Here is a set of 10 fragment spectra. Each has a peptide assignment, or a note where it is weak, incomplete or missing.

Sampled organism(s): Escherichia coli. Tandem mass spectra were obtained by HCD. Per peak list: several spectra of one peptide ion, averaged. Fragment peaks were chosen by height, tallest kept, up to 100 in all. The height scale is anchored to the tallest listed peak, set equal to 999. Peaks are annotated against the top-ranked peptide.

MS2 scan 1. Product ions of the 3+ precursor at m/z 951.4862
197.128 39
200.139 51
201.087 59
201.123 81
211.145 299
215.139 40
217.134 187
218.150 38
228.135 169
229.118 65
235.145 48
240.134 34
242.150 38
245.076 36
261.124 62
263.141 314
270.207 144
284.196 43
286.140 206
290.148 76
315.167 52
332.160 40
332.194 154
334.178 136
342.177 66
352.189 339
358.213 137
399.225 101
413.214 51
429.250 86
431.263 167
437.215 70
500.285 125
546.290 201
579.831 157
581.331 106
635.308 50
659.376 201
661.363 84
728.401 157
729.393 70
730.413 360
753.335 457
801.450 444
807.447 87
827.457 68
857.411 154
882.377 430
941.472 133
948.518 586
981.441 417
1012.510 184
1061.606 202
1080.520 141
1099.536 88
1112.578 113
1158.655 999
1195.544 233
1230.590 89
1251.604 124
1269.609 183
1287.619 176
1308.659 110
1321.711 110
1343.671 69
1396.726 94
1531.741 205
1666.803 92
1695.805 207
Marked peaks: 200.139: a(2), 201.123: y(2)-NH3, 211.145: internal PL, 218.150: y(2), 228.135: b(2), 229.118: internal LD, 261.124: internal YP, 286.140: internal TSP, 290.148: internal FAA, 315.167: y(3)-NH3, 332.160: internal SPF, 332.194: y(3), 342.177: b(3), 358.213: internal PLF, 399.225: internal ALDV, 413.214: b(4), 429.250: internal PLFA, 431.263: y(4), 500.285: internal PLFAA, 546.290: y(5), 579.831: y(11)++, 635.308: b(12)-H2O++, 659.376: y(6), 661.363: y(12)++, 730.413: y(7), 801.450: y(8), 941.472: b(8), 948.518: y(9), 1012.510: b(9), 1061.606: y(10), 1099.536: b(10), 1158.655: y(11), 1269.609: b(12)-H2O, 1287.619: b(12), 1321.711: y(12), 1531.741: b(14)
Top hit: LNNAFMLHASTSPFYPLFAALDVNAK - 99%
Modifications: none; Calculated mass: 2851.4367 Da; Bonds covered: 18 of 25; Protein's organism: Escherichia coli

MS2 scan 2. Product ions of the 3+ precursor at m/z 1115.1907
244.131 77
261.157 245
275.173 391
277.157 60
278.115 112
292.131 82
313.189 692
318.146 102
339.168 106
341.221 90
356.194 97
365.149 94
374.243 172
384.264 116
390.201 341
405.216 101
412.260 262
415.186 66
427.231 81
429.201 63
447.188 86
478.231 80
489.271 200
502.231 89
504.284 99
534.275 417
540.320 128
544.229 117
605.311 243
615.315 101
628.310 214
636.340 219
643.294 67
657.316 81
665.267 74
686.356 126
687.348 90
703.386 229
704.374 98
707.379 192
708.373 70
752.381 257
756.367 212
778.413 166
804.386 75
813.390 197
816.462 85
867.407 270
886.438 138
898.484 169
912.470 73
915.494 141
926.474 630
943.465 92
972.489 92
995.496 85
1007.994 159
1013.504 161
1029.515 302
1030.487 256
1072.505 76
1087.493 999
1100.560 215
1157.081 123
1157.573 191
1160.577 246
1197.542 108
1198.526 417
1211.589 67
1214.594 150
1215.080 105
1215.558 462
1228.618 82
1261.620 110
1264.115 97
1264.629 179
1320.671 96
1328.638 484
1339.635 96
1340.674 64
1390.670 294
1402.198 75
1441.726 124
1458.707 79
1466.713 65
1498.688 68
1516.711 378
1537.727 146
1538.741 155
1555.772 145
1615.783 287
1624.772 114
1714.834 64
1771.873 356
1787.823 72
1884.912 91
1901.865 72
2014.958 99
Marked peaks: 244.131: y(2)-NH3, 261.157: y(2), 374.243: y(3), 405.216: internal GISF, 412.260: internal LLQG, 534.275: y(4), 605.311: y(5), 628.310: b(5), 752.381: y(6), 756.367: b(6), 813.390: b(7), 867.407: y(7), 898.484: a(8), 926.474: b(8), 995.496: b(9)-H2O, 1013.504: b(9), 1087.493: y(9), 1157.573: b(20)++, 1160.577: b(10), 1197.542: y(10)-H2O, 1198.526: y(10)-NH3, 1215.558: y(10), 1261.620: b(11), 1328.638: y(11), 1390.670: b(12), 1441.726: y(12), 1537.727: b(13), 1538.741: y(13)-H2O, 1624.772: b(14), 1787.823: b(15)
Top hit: LNREDQGISFTEFSYN[Deamidated]LLQGYDFAC[Carbamidomethyl]LNK - 99%
Modifications: deamidation on N16 and carbamidomethylation on C25; Calculated mass: 3342.5503 Da; Bonds covered: 22 of 27; Protein's organism: Escherichia coli

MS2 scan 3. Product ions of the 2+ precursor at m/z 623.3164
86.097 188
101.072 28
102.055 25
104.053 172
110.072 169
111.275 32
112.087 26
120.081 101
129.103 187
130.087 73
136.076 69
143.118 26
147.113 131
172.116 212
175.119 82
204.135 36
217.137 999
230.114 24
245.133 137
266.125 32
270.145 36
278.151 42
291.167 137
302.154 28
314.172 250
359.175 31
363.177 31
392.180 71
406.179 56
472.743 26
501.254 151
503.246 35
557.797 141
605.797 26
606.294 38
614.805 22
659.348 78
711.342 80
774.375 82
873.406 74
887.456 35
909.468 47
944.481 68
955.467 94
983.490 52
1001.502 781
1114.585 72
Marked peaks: 86.097: imm L/I, 104.053: imm M, 112.087: imm R-NH3, 129.103: y(1)-H2O, 130.087: y(1)-NH3, 147.113: y(1), 204.135: y(2), 217.137: a(2), 245.133: b(2), 291.167: y(3), 302.154: b(3), 359.175: b(4), 472.743: y(9)++, 501.254: y(10)++, 503.246: y(5), 557.797: y(11)++, 614.805: precursor-NH3++, 659.348: y(6), 774.375: y(7), 887.456: y(8), 944.481: y(9), 955.467: b(9), 983.490: y(10)-H2O, 1001.502: y(10), 1114.585: y(11)
Top hit: MIGGIDRPDSGK - 99%
Modifications: none; Calculated mass: 1244.6183 Da; Bonds covered: 10 of 11

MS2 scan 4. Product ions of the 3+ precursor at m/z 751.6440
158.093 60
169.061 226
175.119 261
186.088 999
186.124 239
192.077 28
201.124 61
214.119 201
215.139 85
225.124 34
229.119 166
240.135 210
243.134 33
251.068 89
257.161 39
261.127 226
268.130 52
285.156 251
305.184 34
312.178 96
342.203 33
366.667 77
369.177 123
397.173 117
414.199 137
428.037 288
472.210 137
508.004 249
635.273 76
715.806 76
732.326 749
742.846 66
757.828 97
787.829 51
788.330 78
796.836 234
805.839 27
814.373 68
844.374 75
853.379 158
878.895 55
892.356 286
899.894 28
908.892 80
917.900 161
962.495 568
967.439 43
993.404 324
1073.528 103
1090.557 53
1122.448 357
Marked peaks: 158.093: y(1)-NH3, 175.119: y(1), 312.178: y(2), 342.203: internal VEI, 366.667: y(5)++, 472.210: y(3), 635.273: y(4), 732.326: y(5), 892.356: y(6), 993.404: y(7), 1122.448: y(8)
Top hit: MAN[Deamidated]VEIY[Phospho]TKETC[Carbamidomethyl]PYC[Carbamidomethyl]HR - 70%; or MAN[Deamidated]VEIYT[Phospho]KETC[Carbamidomethyl]PYC[Carbamidomethyl]HR - 30%
The site of the modification is ambiguous.
Protein's organism: Escherichia coli

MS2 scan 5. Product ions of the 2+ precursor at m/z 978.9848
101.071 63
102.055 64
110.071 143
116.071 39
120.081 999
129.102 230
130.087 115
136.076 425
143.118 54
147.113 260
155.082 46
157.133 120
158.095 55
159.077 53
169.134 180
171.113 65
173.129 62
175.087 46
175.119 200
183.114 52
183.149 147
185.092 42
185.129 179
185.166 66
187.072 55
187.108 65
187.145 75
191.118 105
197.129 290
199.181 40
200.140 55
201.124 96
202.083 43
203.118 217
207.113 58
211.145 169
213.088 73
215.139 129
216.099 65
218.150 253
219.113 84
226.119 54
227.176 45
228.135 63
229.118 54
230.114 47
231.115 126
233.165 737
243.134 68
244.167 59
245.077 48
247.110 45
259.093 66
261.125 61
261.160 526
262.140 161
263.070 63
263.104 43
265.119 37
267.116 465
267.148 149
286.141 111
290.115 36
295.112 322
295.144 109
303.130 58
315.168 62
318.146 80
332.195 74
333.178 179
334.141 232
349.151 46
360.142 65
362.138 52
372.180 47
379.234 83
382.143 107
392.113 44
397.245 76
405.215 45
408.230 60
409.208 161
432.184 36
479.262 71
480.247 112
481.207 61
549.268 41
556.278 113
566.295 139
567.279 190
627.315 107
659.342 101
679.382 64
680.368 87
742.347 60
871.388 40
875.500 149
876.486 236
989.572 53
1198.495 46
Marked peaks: 102.055: imm E, 120.081: imm F, 129.102: y(1)-H2O, 130.087: y(1)-NH3, 147.113: y(1), 200.140: y(2)-H2O, 201.124: y(2)-NH3, 218.150: y(2), 231.115: b(2)-CH4SO, 267.116: a(2), 295.112: b(2), 303.130: internal SNT, 315.168: y(3)-H2O, 318.146: b(3)-CH4SO, 333.178: y(3), 334.141: internal FN[Deamidated]A, 349.151: internal FSN, 360.142: internal TEE, 372.180: internal EEL, 382.143: b(3), 397.245: internal PVIS, 432.184: b(4)-CH4SO, 480.247: y(4), 549.268: y(5)-H2O, 567.279: y(5), 659.342: internal PVISFN[Deamidated], 680.368: y(6), 876.486: y(8), 989.572: y(9)
Top hit: M[Oxidation]FSNTEELLPVISFN[Deamidated]AK - 90%; or M[Oxidation]FSN[Deamidated]TEELLPVISFNAK - 5%
The site of the modification is ambiguous.
Modifications: oxidation on M1 and deamidation on N15; Calculated mass: 1955.9550 Da; Bonds covered: 10 of 16; Protein's organism: Escherichia coli

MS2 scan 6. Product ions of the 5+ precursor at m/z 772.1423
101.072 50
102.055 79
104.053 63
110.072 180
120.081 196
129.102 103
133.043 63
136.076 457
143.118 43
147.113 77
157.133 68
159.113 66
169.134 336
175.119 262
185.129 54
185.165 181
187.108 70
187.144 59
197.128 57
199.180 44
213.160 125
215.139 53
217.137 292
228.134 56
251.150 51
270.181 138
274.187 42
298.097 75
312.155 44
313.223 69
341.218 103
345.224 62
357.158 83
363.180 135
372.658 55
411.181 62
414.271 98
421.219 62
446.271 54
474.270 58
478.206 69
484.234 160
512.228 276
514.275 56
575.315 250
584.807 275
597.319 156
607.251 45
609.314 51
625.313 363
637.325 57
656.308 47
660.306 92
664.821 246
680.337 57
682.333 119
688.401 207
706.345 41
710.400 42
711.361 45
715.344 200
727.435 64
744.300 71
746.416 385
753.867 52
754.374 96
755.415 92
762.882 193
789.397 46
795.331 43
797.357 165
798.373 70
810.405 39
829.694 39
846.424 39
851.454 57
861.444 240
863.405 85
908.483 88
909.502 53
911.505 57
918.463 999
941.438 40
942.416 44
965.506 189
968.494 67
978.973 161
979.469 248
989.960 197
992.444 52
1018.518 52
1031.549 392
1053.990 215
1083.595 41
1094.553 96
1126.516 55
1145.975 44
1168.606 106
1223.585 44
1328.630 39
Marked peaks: 101.072: imm Q, 102.055: imm E, 104.053: imm M, 110.072: imm H, 120.081: imm F, 133.043: imm C(cam), 175.119: y(1), 217.137: a(2), 363.180: y(3), 372.658: y(6)++, 478.206: y(4), 607.251: y(5), 711.361: b(7)-H2O, 744.300: y(6), 797.357: y(20)+++, 829.694: y(21)+++, 1094.553: b(10), 1145.975: y(19)++, 1223.585: b(11)
Top hit: LMLAN[Deamidated]GQHEVEFPVDQC[Carbamidomethyl]MN[Deamidated]FHADNLSLHEN[Deamidated]GMR - 50%; or LMLAN[Deamidated]GQHEVEFPVDQC[Carbamidomethyl]MNFHADN[Deamidated]LSLHEN[Deamidated]GMR - 40%
The site of the modification is ambiguous.
Protein's organism: Escherichia coli

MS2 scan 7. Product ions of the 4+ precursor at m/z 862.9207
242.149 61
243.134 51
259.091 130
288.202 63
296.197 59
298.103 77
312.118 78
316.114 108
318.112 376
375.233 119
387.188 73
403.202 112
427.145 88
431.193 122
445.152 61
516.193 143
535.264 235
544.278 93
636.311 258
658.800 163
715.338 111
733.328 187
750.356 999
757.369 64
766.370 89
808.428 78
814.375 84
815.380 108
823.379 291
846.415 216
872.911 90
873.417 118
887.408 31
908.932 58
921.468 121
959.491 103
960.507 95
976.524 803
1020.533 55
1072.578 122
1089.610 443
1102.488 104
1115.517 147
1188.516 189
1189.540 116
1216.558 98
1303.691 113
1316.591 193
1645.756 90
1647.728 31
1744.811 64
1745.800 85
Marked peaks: 243.134: internal Q[Deamidated]L, 259.091: internal EE, 288.202: y(2), 298.103: internal EAD-H2O, 316.114: internal EAD, 318.112: b(3), 375.233: y(3), 387.188: internal TDVA, 403.202: a(4), 431.193: b(4), 445.152: internal EEAD, 535.264: y(4), 544.278: b(5), 636.311: y(5), 733.328: y(6)-NH3, 750.356: y(6), 766.370: b(14)++, 846.415: y(7)-NH3, 873.417: b(16)++, 908.932: b(17)++, 959.491: y(17)++, 976.524: y(8), 1072.578: y(9)-NH3, 1089.610: y(9), 1188.516: b(11), 1303.691: y(11), 1745.800: b(16)
Top hit: MADLLDATHGYQ[Deamidated]LTDVAEEADVLLLNTC[Carbamidomethyl]SIR - 55%; or MADLLDATHGYQLTDVAEEADVLLLN[Deamidated]TC[Carbamidomethyl]SIR - 45%
The site of the modification is ambiguous.
Protein's organism: Escherichia coli

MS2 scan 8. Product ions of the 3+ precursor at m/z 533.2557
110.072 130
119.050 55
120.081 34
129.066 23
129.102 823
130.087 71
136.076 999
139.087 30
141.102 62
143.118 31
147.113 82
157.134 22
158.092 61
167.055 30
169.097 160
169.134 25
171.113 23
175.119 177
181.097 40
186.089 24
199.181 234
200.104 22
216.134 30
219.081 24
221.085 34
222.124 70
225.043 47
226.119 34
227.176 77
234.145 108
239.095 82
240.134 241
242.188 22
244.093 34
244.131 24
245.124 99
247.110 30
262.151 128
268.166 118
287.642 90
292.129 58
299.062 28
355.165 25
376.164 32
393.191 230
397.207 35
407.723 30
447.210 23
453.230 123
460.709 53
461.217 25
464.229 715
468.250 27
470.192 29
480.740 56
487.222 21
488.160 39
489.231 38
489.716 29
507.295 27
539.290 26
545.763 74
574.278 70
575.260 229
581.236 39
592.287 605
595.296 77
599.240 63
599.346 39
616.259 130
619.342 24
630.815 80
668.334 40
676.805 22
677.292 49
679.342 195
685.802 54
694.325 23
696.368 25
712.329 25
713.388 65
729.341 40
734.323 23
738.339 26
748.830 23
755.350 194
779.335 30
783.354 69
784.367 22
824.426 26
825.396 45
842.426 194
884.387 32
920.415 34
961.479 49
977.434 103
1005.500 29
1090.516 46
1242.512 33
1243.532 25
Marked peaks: 136.076: imm Y, 158.092: y(1)-NH3, 169.134: b(3)-H2O++, 175.119: y(1), 199.181: a(2), 200.104: internal QA, 216.134: internal KD-CO, 219.081: internal MS, 227.176: b(2), 242.188: internal LK, 244.131: internal KD, 245.124: y(2)-NH3, 262.151: y(2), 287.642: y(5)-H2O++, 292.129: internal YQ, 376.164: y(3)-NH3, 393.191: y(3), 464.229: y(4), 574.278: y(5)-H2O, 575.260: y(5)-NH3, 592.287: y(5), 599.346: b(5), 677.292: y(11)-H2O++, 712.329: b(12)++, 734.323: y(12)-NH3++, 755.350: y(6), 825.396: b(7)-H2O, 884.387: y(7)
Top hit: LLKDEN[Deamidated]EYQAMSR - 99%
Modifications: deamidation on N6; Calculated mass: 1596.7454 Da; Bonds covered: 9 of 12; Protein's organism: Escherichia coli

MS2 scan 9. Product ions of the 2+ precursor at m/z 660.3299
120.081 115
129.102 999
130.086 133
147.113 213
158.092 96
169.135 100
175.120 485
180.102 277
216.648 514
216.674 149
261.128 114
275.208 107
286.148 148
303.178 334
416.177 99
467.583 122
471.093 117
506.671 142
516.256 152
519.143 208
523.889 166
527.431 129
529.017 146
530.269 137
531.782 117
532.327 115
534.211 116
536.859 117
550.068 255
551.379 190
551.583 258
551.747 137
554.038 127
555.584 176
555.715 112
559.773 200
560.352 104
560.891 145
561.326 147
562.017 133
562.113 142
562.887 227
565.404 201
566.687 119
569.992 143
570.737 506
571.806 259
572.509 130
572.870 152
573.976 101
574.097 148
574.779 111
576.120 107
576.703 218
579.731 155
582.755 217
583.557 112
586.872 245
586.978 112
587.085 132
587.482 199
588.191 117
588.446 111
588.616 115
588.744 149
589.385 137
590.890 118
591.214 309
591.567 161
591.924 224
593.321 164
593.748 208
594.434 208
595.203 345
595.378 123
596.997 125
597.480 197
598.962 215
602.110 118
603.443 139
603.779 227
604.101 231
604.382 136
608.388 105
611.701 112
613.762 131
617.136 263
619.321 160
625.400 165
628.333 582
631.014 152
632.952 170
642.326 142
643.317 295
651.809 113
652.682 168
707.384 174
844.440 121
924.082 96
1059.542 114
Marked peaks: 120.081: imm F, 129.102: y(1)-H2O, 130.086: y(1)-NH3, 147.113: y(1), 261.128: b(2), 275.208: y(2), 530.269: y(10)++, 603.779: y(11)++, 628.333: precursor-CH4SO++, 651.809: precursor-NH3++, 707.384: y(7), 844.440: y(8), 1059.542: y(10)
Top hit: LM[Oxidation]TNHGGGNFKK - 90%
Modifications: oxidation on M2; Calculated mass: 1318.6452 Da; Bonds covered: 6 of 11; Protein's organism: Escherichia coli

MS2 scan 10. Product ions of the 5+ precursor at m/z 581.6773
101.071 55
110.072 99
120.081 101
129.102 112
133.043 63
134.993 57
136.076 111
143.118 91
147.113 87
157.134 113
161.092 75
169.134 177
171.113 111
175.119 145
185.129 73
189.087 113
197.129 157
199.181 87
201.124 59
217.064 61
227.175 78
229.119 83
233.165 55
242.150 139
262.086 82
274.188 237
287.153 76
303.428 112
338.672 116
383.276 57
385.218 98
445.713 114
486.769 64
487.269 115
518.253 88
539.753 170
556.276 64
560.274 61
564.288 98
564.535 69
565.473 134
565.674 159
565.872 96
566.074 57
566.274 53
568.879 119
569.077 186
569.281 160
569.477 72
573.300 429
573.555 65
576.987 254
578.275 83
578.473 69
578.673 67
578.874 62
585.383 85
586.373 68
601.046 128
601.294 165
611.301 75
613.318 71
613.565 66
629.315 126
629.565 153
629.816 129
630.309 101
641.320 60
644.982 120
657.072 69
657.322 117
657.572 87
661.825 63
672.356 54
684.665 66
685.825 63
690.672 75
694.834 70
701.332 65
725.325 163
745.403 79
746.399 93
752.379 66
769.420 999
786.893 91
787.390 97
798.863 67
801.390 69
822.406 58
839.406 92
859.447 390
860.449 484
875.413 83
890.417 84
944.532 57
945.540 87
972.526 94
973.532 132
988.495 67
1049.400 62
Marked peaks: 101.071: imm Q, 110.072: imm H, 175.119: y(1), 262.086: b(2), 338.672: y(5)++, 568.879: precursor-CH4SO^5, 569.077: precursor-CH4SO^5 M+1, 569.281: precursor-CH4SO^5 M+2, 569.477: precursor-CH4SO^5 M+3, 578.275: precursor-NH3^5, 578.473: precursor-NH3^5 M+1, 578.673: precursor-NH3^5 M+2, 578.874: precursor-NH3^5 M+3, 611.301: y(15)+++, 644.982: y(16)+++, 690.672: y(17)+++
Top hit: M[Oxidation]NELM[Oxidation]ALHTGQSLEQIERDTERDR - 90%
Modifications: oxidation on M1 and oxidation on M5; Calculated mass: 2903.3502 Da; Bonds covered: 6 of 23; Protein's organism: Escherichia coli